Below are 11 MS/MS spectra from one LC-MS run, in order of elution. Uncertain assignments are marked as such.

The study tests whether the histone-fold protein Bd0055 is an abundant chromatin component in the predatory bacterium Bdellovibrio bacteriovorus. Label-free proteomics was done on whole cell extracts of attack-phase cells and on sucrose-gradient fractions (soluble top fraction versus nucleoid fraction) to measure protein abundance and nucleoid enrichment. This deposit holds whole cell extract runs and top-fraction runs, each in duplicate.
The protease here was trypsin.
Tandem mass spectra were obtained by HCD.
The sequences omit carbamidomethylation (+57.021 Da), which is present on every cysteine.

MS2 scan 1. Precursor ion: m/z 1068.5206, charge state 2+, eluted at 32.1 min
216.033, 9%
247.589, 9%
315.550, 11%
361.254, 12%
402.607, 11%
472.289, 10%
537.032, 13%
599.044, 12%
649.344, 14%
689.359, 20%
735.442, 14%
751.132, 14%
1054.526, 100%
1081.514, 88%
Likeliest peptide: unassigned

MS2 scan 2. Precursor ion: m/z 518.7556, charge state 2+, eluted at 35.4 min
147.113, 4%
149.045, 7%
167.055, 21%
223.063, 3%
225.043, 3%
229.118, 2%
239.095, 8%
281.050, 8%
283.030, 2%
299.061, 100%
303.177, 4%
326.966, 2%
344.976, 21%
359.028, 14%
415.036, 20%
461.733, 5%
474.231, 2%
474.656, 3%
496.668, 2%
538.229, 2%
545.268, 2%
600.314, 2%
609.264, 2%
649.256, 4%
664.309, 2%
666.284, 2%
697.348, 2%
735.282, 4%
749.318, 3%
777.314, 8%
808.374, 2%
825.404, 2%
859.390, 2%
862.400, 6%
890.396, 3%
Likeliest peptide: NPQTGEQIK and a sodium ion in place of a proton (+21.982 Da), position not fixed by the fragments, probability 40%
Fragment matches:
777.31 → b7
862.40 → a8
461.73 → y8²⁺
147.11 → y1
649.26 → b6
890.40 → b8
749.32 → a7
697.35 → y6
808.37 → y7-NH3
825.40 → y7

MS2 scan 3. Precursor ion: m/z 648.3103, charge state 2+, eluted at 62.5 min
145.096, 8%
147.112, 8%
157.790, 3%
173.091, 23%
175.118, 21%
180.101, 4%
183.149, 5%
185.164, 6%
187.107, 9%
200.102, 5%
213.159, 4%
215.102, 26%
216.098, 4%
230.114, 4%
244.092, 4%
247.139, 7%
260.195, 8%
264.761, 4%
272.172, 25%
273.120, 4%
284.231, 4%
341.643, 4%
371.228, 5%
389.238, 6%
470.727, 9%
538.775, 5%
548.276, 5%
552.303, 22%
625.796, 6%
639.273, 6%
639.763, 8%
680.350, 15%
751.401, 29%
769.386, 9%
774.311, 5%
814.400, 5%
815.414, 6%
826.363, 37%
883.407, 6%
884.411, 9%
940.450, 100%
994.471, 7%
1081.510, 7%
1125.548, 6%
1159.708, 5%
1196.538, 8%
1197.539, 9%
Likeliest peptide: VDSN[+0.9840]QAQYELK, probability 80% or VDSNQ[+0.9840]AQYELK, probability 20%
Fragment matches for the first candidate:
751.40 → y6
215.10 → b2
552.30 → y4
680.35 → y5
1197.54 → y10 M+1
187.11 → a2
147.11 → y1
260.20 → y2
1196.54 → y10
1081.51 → y9
994.47 → y8
389.24 → y3
371.23 → y3-H2O

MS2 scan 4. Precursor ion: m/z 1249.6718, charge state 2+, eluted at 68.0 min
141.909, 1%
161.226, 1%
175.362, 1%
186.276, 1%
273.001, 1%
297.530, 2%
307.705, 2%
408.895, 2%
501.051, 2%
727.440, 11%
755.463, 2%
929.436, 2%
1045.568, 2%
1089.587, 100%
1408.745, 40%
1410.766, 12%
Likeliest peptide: no reliable match

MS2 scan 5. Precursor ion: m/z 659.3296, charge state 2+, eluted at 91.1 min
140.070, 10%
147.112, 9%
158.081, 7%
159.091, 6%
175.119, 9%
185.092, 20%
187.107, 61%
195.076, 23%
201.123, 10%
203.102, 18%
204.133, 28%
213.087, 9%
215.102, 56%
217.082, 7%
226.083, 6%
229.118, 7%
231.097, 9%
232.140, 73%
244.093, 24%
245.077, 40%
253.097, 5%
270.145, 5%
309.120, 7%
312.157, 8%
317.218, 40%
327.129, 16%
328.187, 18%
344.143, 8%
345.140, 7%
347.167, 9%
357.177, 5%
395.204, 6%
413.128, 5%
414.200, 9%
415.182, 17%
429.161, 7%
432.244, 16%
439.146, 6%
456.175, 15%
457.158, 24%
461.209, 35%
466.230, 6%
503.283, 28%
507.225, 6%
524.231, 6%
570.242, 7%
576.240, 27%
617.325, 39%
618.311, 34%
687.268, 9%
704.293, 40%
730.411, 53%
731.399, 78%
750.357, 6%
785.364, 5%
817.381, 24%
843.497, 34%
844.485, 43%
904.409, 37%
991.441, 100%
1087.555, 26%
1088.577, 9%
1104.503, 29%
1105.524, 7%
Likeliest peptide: ETNEILN[+0.9840]ADLGK, probability 50%
Fragment matches:
731.40 → y7
187.11 → y2-NH3
844.49 → y8
317.22 → y3
618.31 → y6
204.13 → y2
503.28 → y5
1087.56 → y10
457.16 → b4-NH3
203.10 → a2
415.18 → int LN[+0.9840]AD
327.13 → b3-H2O
432.24 → y4
456.18 → b4-H2O
213.09 → b2-H2O
147.11 → y1
231.10 → b2
570.24 → b5-NH3
345.14 → b3
357.18 → int NEI

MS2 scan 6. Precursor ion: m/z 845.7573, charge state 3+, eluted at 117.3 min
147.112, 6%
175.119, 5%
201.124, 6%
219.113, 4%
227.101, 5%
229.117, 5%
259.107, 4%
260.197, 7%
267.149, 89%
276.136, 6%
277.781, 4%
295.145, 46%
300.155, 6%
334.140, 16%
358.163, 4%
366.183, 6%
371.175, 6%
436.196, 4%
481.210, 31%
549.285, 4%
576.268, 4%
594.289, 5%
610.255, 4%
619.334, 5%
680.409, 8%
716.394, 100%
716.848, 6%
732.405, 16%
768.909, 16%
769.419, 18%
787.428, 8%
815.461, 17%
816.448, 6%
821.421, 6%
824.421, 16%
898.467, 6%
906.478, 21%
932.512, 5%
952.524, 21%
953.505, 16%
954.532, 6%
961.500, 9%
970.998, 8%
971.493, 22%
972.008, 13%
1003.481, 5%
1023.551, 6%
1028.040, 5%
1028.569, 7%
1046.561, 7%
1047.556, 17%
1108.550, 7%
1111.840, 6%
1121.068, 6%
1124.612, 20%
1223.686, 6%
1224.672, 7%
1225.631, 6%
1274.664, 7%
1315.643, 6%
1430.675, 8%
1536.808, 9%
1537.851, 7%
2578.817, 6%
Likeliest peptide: FFADIEFQGQQVTAHVPNTGSLK at M+1, probability 30% or FFADIEFQ[+0.9840]GQQVTAHVPNTGSLK, probability 30%
Fragment matches for the first candidate:
716.39 → y7
267.15 → a2
295.15 → b2
481.21 → b4
971.49 → y18²⁺ M+1
906.48 → y17²⁺
952.52 → y9
1124.61 → y11
815.46 → y8
768.91 → y15²⁺
334.14 → int FAD
824.42 → y16-NH3²⁺
1536.81 → y15
971.00 → y18²⁺
260.20 → y2
1223.69 → y12
366.18 → b3
201.12 → int VT
1023.55 → y10
300.16 → int ADI
147.11 → y1
276.14 → int FQ
619.33 → y6
229.12 → int DI
594.29 → b5
219.11 → int FA
358.16 → int DIE

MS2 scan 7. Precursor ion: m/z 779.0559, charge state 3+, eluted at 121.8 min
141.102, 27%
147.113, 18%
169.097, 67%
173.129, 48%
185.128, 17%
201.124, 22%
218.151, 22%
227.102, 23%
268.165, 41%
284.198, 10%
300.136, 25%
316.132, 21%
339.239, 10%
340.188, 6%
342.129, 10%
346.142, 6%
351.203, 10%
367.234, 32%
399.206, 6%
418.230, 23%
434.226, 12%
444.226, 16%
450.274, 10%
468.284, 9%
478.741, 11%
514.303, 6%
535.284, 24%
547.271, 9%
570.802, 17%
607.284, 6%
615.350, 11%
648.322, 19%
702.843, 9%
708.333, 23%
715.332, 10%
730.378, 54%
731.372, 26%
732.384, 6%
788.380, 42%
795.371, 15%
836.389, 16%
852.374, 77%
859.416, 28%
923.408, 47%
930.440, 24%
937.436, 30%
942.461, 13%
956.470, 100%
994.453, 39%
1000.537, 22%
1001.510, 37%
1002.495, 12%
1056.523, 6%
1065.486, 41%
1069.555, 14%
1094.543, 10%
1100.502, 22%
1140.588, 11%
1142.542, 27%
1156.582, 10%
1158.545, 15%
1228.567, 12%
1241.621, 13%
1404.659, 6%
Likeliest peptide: TVPAVVFTDPEIAAAGM[+15.9949]TEAEAK at M+1, probability 99%
Fragment matches:
852.37 → y8
173.13 → a2
923.41 → y9
788.38 → y8-CH4SO
1065.49 → y11
268.17 → int VPA
994.45 → y10
367.23 → int VPAV
859.42 → y9-CH4SO
418.23 → y4
218.15 → y2
201.12 → b2
648.32 → y6
147.11 → y1
795.37 → y7
615.35 → int PAVVFT
1156.58 → b11
450.27 → b5-H2O
342.13 → int DPE
351.20 → b4-H2O
547.27 → y5
702.84 → y14²⁺
468.28 → b5
514.30 → int PAVVF
1404.66 → y14
340.19 → int PEI

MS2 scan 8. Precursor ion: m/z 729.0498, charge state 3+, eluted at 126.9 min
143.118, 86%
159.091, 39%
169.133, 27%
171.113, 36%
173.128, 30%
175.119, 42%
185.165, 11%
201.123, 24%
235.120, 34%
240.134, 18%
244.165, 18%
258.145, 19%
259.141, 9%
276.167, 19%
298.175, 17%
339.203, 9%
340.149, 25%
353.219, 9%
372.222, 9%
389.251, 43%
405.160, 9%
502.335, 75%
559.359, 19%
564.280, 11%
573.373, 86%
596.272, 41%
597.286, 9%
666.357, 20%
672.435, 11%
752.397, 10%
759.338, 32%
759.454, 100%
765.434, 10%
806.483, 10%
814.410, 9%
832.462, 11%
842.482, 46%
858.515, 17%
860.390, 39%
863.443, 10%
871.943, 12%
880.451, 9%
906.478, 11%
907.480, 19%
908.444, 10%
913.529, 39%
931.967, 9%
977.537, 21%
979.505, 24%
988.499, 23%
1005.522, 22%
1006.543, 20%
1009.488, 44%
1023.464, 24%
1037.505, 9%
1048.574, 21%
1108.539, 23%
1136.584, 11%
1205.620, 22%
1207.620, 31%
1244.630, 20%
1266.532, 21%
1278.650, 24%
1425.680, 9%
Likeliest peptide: GLSIAPHTVEMAAM[+15.9949]WAILTR at M+1, probability 50% or GISIAPHTVEMAAM[+15.9949]WAILTR at M+1, probability 50%
Fragment matches for the first candidate:
759.45 → y6
143.12 → a2
573.37 → y5
502.34 → y4
389.25 → y3
175.12 → y1
159.09 → Imm-W
913.53 → y8-CH4SO
171.11 → b2
235.12 → int PH
1207.62 → b12
173.13 → int LS-CO
201.12 → int LS
1278.65 → b13
1005.52 → b10
977.54 → y8
1048.57 → y9
907.48 → y7 M+1
276.17 → y2
258.15 → b3
240.13 → b3-H2O
871.94 → y15²⁺
906.48 → y7
1136.58 → b11
564.28 → int PHTVE
259.14 → y2-NH3
1425.68 → b14
405.16 → int AM[+15.9949]W
814.41 → y14-H2O²⁺
372.22 → y3-NH3
353.22 → b4-H2O

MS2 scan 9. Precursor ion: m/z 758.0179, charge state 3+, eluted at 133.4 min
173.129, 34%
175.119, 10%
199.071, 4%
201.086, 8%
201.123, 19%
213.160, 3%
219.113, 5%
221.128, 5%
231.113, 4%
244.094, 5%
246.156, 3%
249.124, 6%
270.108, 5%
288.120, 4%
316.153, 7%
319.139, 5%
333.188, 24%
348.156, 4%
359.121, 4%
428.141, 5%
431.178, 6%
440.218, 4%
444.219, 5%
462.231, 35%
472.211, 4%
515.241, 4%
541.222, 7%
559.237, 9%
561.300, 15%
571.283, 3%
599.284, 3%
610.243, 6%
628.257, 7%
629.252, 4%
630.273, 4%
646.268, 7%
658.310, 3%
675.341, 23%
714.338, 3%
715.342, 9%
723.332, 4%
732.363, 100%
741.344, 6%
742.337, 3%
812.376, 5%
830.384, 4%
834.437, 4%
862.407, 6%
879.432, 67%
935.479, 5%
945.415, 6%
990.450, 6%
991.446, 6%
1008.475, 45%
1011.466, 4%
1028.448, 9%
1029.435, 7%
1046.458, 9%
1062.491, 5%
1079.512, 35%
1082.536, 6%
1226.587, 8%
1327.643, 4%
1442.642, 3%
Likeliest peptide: SLDDQSLADTFAEFGNVESAR, probability 99%
Fragment matches:
732.36 → y7
879.43 → y8
1008.48 → y9
462.23 → y4
1079.51 → y10
173.13 → a2
333.19 → y3
675.34 → y6
201.12 → b2
561.30 → y5
175.12 → y1
559.24 → b5
1028.45 → b10-H2O
715.34 → y7-NH3
1046.46 → b10
201.09 → int AE
1226.59 → y11
628.26 → b6-H2O
1029.44 → b10-NH3
646.27 → b6
541.22 → b5-H2O
316.15 → b3
945.42 → b9
741.34 → b7-H2O
991.45 → y9-NH3
249.12 → int TF
862.41 → y8-NH3
431.18 → b4
244.09 → int DQ
1062.49 → y10-NH3
319.14 → int FGN
221.13 → int TF-CO
270.11 → int ADT-H2O
812.38 → b8-H2O
219.11 → int FA
444.22 → y4-H2O
359.12 → int DDQ
348.16 → int FAE
830.38 → b8
288.12 → int ADT
231.11 → int TF-H2O
440.22 → y8²⁺
1442.64 → y13
658.31 → y6-NH3
246.16 → y2

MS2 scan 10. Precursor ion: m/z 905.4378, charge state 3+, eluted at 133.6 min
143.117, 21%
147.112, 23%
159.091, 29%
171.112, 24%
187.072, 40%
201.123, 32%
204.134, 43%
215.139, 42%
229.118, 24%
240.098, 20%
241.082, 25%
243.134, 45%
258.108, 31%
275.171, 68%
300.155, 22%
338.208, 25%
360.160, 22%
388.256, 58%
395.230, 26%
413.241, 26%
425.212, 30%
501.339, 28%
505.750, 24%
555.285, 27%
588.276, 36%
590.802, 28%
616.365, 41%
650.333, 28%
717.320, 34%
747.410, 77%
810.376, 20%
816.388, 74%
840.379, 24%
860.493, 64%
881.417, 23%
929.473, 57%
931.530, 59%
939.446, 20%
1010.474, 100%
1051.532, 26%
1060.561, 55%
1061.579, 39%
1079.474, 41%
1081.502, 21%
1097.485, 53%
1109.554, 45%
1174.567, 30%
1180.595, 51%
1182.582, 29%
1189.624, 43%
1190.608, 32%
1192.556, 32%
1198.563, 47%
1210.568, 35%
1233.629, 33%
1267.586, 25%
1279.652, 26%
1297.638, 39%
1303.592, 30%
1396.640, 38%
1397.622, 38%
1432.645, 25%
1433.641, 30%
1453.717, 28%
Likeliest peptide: GIWVHGCAESLGEQEEALMDILAGK at M+1, probability 99%
Fragment matches:
747.41 → y7
275.17 → y3
860.49 → y8
931.53 → y9
388.26 → y4
1060.56 → y10
1097.49 → b10
204.13 → y2
1189.62 → y11
616.37 → y6
1079.47 → b10-H2O
1396.64 → b13
1210.57 → b11
1192.56 → b11-H2O
159.09 → Imm-W
501.34 → y5
650.33 → b6
413.24 → int DILA
1267.59 → b12
171.11 → b2
881.42 → b8
147.11 → y1
360.16 → int LMD
300.16 → int LGE
143.12 → a2
810.38 → b7

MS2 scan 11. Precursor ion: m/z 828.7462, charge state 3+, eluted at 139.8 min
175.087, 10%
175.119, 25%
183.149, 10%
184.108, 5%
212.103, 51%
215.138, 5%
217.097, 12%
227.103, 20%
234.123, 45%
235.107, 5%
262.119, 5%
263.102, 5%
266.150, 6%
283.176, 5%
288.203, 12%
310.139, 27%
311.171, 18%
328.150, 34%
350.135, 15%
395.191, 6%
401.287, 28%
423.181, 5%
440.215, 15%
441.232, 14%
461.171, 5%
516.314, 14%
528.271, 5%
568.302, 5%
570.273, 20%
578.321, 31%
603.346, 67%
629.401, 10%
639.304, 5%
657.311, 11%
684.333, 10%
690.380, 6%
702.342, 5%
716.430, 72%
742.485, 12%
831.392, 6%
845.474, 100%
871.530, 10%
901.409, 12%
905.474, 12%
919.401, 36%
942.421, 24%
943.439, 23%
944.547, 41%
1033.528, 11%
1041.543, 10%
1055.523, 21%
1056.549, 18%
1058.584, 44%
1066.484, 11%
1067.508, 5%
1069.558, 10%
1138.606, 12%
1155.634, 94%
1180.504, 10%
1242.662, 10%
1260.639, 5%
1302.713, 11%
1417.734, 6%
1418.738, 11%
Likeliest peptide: NFPETIESFDFPNVEISDIIR at M+2, probability 99%
Fragment matches:
845.47 → y7
1155.63 → y10
716.43 → y6
603.35 → y5
212.10 → int PN
234.12 → a2
1058.58 → y9
944.55 → y8
328.15 → int PET
578.32 → y10²⁺
401.29 → y3
310.14 → int PET-H2O
175.12 → y1
570.27 → int PETIE
227.10 → int PE
311.17 → int PNV
350.14 → int SFD
440.22 → int PNVE
441.23 → int PETI
516.31 → y4
1138.61 → y10-NH3
217.10 → int SF-H2O
288.20 → y2
657.31 → int PETIES
1418.74 → y12 M+1
1302.71 → y11
684.33 → b6-H2O
1417.73 → y12
831.39 → b7
215.14 → int TI
702.34 → b6
263.10 → int FD
235.11 → int SF
262.12 → b2
184.11 → int PN-CO